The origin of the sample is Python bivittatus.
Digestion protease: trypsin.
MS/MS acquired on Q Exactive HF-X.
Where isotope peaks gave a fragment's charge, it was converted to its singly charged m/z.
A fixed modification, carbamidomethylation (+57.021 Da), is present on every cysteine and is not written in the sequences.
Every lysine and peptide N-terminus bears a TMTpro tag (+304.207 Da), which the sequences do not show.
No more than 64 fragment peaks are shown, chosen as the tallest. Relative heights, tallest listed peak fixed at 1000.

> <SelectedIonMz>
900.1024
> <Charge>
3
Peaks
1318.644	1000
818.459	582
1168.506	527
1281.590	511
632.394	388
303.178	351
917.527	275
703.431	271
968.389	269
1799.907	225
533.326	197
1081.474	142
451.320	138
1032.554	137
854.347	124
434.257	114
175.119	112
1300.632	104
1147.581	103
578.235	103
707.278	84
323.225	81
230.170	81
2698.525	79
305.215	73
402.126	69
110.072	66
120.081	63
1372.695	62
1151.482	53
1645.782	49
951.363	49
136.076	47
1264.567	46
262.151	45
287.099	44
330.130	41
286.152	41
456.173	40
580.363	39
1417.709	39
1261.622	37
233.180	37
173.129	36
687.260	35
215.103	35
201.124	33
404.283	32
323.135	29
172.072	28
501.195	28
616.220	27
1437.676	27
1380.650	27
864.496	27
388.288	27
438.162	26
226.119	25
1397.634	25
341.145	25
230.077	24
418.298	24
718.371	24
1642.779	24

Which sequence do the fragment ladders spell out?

With m/z 900.1024 and charge 3+, the precursor has a neutral mass of 2697.285 Da.

We read the y series from the C-terminus, starting from water plus a proton (19.018):
y1 175.119: +156.101 = R
y2 303.178: +128.059 = Q
y4 578.235: +275.057 = a gap consistent with C(+57.02) + D
y5 707.278: +129.043 = E
y6 854.347: +147.069 = F
y7 968.389: +114.042 = N
y8 1081.474: +113.085 = L/I
y9 1168.506: +87.032 = S
y10 1281.590: +113.084 = L/I
y11 1380.650: +99.060 = V
y12 1437.676: +57.026 = G
Final y -> MH+: 1260.62 = a gap that this step does not resolve

b series, read from the N-terminus, starting from a proton (1.007):
b1 434.257: +433.250 = E with the terminal +304.21
b2 533.326: +99.069 = V
b3 632.394: +99.068 = V
b4 703.431: +71.037 = A
b5 818.459: +115.028 = D
b6 917.527: +99.068 = V
b7 1032.554: +115.027 = D
b8 1147.581: +115.027 = D
b9 1261.622: +114.041 = N
b10 1318.644: +57.022 = G
b11 1417.709: +99.065 = V

Together the steps give EVVADVDDNGVLSLNFE<gap 275.057>QR, with each open stretch written as its mass. Any L could be I.

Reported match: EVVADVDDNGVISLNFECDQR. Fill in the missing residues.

C(+57.02)D accounts for the 275.057 gap (calc. 275.058).
The peptide's calculated mass is 2697.288 Da.

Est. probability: 99%
Fragment ions: [(1318.644, "b10"), (818.459, "b5"), (1168.506, "y9"), (1281.590, "y10"), (632.394, "b3"), (303.178, "y2"), (917.527, "b6"), (703.431, "b4"), (968.389, "y7"), (533.326, "b2"), (1081.474, "y8"), (1032.554, "b7"), (854.347, "y6"), (434.257, "b1"), (175.119, "y1"), (1300.632, "b10-H2O"), (1147.581, "b8"), (578.235, "y4"), (707.278, "y5"), (305.215, "intact tag"), (402.126, "internal DDNG"), (120.081, "imm. F"), (1151.482, "y9-NH3"), (951.363, "y7-NH3"), (1264.567, "y10-NH3"), (287.099, "internal DNG"), (330.130, "internal DVD"), (286.152, "y2-NH3"), (1417.709, "b11"), (1261.622, "b9"), (173.129, "internal IS-CO"), (215.103, "internal DV"), (201.124, "internal IS"), (172.072, "internal NG"), (1437.676, "y12"), (1380.650, "y11"), (230.077, "internal DN")]